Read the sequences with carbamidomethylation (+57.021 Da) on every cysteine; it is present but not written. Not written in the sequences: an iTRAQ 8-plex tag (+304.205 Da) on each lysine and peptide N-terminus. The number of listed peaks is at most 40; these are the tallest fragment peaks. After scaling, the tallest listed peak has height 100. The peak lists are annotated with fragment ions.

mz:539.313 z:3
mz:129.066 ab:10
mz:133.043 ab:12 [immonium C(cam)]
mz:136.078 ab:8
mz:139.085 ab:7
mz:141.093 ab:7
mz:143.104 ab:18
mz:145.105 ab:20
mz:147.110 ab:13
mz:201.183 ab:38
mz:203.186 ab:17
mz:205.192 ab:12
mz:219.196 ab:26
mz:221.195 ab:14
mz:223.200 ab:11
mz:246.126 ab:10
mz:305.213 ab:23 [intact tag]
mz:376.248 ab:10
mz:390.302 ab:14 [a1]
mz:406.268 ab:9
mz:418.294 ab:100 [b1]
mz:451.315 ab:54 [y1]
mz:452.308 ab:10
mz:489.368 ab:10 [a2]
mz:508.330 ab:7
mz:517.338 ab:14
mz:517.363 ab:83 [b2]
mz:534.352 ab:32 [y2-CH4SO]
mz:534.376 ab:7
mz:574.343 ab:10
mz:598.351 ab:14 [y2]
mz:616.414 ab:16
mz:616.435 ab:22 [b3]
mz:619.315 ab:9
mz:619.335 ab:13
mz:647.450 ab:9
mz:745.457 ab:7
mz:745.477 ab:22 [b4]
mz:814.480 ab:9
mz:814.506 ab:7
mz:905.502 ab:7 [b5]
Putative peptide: LVVECIM(ox)K
Certainty: confident
Close rivals: none found
Calculated mass: 1614.9298 Da
Share of listed intensity explained: 53%
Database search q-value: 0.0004
Protein match: Cytosolic fatty-acid binding proteins domain-containing protein (FABP4, A0ABI7W7X0)
Residues: 114-121
Species: Felis catus
Order not shown by the fragments: none

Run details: The biological source of the sample is Felis catus. Sample details: time: 7 days post-infection. The protease here was trypsin. These spectra were measured on TripleTOF 5600.